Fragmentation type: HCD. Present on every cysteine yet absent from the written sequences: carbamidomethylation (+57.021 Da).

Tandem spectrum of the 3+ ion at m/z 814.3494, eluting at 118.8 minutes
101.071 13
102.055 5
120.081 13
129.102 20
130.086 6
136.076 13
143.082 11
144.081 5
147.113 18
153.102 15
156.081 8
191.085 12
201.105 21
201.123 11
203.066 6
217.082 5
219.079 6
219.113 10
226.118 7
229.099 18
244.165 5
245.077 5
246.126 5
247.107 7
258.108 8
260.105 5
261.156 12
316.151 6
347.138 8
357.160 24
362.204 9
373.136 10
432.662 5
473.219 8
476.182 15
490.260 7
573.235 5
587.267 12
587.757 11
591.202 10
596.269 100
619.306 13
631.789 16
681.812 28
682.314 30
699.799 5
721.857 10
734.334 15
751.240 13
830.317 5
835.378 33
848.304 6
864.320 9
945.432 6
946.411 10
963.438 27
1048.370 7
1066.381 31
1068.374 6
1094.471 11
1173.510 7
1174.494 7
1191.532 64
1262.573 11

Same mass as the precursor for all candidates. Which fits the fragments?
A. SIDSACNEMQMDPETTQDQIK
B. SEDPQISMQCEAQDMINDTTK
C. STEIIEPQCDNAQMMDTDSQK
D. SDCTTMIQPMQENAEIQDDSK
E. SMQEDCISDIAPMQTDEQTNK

Option: E; peptide: SMQEDCISDIAPMQTDEQTNK.

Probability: 99%
Ions assigned: 101.071 -> immonium Q, 102.055 -> immonium E, 129.102 -> y(1)-H2O, 130.086 -> y(1)-NH3, 147.113 -> y(1), 191.085 -> a(2), 201.105 -> internal PM-CO, 201.123 -> internal IS, 203.066 -> internal SD, 217.082 -> internal TD, 219.079 -> b(2), 229.099 -> internal PM, 245.077 -> internal ED, 258.108 -> internal QE, 260.105 -> internal MQ, 261.156 -> y(2), 316.151 -> internal ISD, 347.138 -> b(3), 357.160 -> internal PMQ, 362.204 -> y(3), 373.136 -> internal QED, 473.219 -> y(8)-H2O²⁺, 476.182 -> b(4), 490.260 -> y(4), 573.235 -> internal PMQTD, 587.267 -> y(10)-H2O²⁺, 587.757 -> y(10)-NH3²⁺, 591.202 -> b(5), 596.269 -> y(10)²⁺, 619.306 -> y(5), 631.789 -> y(11)²⁺, 734.334 -> y(6), 751.240 -> b(6), 835.378 -> y(7), 864.320 -> b(7), 945.432 -> y(8)-H2O, 946.411 -> y(8)-NH3, 963.438 -> y(8), 1048.370 -> b(9)-H2O, 1066.381 -> b(9), 1094.471 -> y(9), 1173.510 -> y(10)-H2O, 1174.494 -> y(10)-NH3, 1191.532 -> y(10), 1262.573 -> y(11)